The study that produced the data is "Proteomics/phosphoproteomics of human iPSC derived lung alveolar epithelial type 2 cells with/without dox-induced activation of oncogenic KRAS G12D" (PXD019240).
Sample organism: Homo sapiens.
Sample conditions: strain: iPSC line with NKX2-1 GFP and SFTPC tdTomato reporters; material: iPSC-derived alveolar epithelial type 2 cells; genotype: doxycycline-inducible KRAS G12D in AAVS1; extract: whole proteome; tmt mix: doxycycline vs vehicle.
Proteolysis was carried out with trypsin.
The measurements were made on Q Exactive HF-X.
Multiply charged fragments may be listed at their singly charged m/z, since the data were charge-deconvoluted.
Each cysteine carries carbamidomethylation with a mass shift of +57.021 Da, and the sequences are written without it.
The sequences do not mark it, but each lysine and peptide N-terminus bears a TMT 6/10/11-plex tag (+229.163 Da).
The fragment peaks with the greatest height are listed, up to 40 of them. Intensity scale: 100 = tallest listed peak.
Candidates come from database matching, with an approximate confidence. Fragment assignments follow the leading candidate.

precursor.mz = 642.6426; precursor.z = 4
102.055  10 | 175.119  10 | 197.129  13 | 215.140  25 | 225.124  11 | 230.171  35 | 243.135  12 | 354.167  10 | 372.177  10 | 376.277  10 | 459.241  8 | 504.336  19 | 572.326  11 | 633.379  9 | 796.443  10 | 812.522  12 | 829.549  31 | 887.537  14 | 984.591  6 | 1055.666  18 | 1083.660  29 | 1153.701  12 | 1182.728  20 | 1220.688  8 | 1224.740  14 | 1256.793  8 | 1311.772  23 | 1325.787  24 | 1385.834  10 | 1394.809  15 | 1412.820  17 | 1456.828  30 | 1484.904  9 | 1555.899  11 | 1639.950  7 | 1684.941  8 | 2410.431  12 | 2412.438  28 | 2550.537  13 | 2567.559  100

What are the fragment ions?
175.119 [y1 +R], 829.549 [y5], 1256.793 [y9], 1385.834 [y10 +E], 1484.904 [y11 +V], 887.537 [b4], 984.591 [b5 +P], 1083.660 [b6 +V], 1182.728 [b7 +V], 1311.772 [b8 +E], 1412.820 [b9 +T], 1639.950 [b11 +VQ], 812.522 [y5-NH3], 1394.809 [b9-H2O], 1055.666 [a6], 2567.559 [precursor], 102.055 [imm E], 230.171 [tag ion]

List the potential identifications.
  KENGPVVETVQVPLSKR, 99%

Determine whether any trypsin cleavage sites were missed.
Yes; the enzyme missed 2, after K1 and K16.

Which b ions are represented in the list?
b4, b5, b6, b7, b8, b9 and b11.